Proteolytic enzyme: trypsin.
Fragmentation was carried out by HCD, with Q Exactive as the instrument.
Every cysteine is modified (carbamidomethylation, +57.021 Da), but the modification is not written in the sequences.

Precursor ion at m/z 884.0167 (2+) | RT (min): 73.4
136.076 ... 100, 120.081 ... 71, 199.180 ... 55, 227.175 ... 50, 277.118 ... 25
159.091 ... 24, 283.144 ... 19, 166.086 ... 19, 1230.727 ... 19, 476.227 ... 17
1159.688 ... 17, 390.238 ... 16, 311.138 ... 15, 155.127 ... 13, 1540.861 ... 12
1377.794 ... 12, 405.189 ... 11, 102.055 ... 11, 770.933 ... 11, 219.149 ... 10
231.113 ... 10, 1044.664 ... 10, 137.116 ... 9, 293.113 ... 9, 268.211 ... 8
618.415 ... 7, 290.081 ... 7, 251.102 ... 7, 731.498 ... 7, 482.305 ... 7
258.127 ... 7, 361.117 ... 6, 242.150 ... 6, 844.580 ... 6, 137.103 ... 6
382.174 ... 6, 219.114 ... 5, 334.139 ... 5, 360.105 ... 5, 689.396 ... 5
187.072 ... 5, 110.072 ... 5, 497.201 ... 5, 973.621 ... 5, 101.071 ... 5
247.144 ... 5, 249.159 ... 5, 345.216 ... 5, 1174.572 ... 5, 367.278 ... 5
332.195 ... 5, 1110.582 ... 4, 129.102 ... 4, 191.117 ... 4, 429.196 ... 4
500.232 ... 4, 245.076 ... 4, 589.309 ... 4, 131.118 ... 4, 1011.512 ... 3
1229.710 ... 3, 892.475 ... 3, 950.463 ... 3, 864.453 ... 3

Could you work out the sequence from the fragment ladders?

The 2+ precursor ion, m/z 884.0167, has neutral mass 1766.019 Da.

y series, read from the C-terminus, starting from water plus a proton (19.018):
y1 155.127: +136.109 = K(+8.01)
y2 268.211: +113.084 = L/I
y3 367.278: +99.067 = V
y4 482.305: +115.027 = D
y5 618.415: +136.110 = K(+8.01)
y6 731.498: +113.083 = L/I
y7 844.580: +113.082 = L/I
y8 973.621: +129.041 = E
y9 1044.664: +71.043 = A
y10 1159.688: +115.024 = D
y11 1230.727: +71.039 = A
y12 1377.794: +147.067 = F
y13 1540.861: +163.067 = Y
From the last y ion to the whole peptide (MH+): 226.17 = perhaps L/I + L/I

The b-ion series, read from the N-terminus, with a start of 1.007 (one proton):
b2 227.175: +226.168 = perhaps L/I + L/I
b3 390.238: +163.063 = Y

What the steps support is {226.168}YFADAELLK[+8.0142]DVLK[+8.0142]; they leave the rest open. L is written for L/I.

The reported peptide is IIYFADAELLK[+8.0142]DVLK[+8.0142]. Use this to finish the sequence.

- II: calculated 226.168, observed 226.168
Calculated mass 1766.020 Da; observed 1766.019 Da.

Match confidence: 0.99
Peak labels: y1+ (155.127); y2+ (268.211); y3+ (367.278); y4+ (482.305); y5+ (618.415); y6+ (731.498); y7+ (844.580); y8+ (973.621); y9+ (1044.664); y10+ (1159.688); y11+ (1230.727); y12+ (1377.794); y12++ (689.396); y13+ (1540.861); y13++ (770.933); b2+ (227.175); b3+ (390.238); y1-H2O+ (137.116); a2+ (199.180); internal AD (187.072); internal FA-CO (191.117); internal FA (219.114); internal YF-CO (283.144); internal YF (311.138); internal FAD (334.139); internal YFA (382.174); internal DAEL (429.196); internal YFAD (497.201); imm(E) (102.055); imm(F) (120.081); imm(Y) (136.076)